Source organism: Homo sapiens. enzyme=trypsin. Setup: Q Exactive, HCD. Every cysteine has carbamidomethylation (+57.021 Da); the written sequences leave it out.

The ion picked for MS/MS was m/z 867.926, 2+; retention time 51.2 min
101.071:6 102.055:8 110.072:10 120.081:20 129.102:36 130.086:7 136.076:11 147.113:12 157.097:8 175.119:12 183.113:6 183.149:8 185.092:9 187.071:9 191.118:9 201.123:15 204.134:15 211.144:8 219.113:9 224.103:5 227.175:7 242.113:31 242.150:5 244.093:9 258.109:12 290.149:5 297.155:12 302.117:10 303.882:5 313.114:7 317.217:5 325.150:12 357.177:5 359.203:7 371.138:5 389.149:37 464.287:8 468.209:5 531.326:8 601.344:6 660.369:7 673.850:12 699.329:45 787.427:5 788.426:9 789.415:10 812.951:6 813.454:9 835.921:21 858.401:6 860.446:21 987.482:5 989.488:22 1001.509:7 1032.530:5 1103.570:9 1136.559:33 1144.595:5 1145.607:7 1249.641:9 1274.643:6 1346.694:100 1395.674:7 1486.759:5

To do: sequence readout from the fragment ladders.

The precursor, m/z 867.926 with charge state 2+, has neutral mass 1733.837 Da.

The y-ion series, read from the C-terminus, with a start of 19.018 (water plus a proton):
y1 175.119: +156.101 = R
y? 531.326: +356.207 = a gap of unknown composition
y? 660.369: +129.043 = E
y? 789.415: +129.046 = E
y? 860.446: +71.031 = A
y? 989.488: +129.042 = E
y? 1136.559: +147.071 = F
y? 1249.641: +113.082 = L/I
y? 1346.694: +97.053 = P
The gap from the last y ion to the whole peptide (MH+) is 388.15, which corresponds to a gap of unknown composition

b series, read from the N-terminus, starting from a proton (1.007):
b2 185.092: +184.085 = maybe P + S; order not shown
b3 242.113: +57.021 = G
b4 389.149: +147.036 = M(+15.99)

Sequence with mass gaps: [gap 184.085]GM(ox)PLFEAEE[gap 356.207]R. Any L could be I.

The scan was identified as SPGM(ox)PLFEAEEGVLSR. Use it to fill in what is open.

SP weighs 184.085, for the gap of 184.085.
GVLS weighs 356.206, for the gap of 356.207.
Its calculated mass is 1733.829 Da, and the precursor gives 1733.837.

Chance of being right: 99%
Annotated peaks: 102.055: imm. E; 120.081: imm. F; 157.097: a2; 175.119: y1; 183.113: internal LS-H2O; 183.149: internal PL-CO; 185.092: b2; 187.071: internal EG; 201.123: internal LS; 211.144: internal PL; 224.103: b3-H2O; 242.113: b3; 302.117: internal PGM(ox); 325.150: b4-CH4SO; 371.138: b4-H2O; 389.149: b4; 531.326: y5; 660.369: y6; 673.850: y12++; 789.415: y7; 835.921: prec-CH4SO++; 860.446: y8; 989.488: y9; 1136.559: y10; 1249.641: y11; 1346.694: y12; 1486.759: y14-CH4SO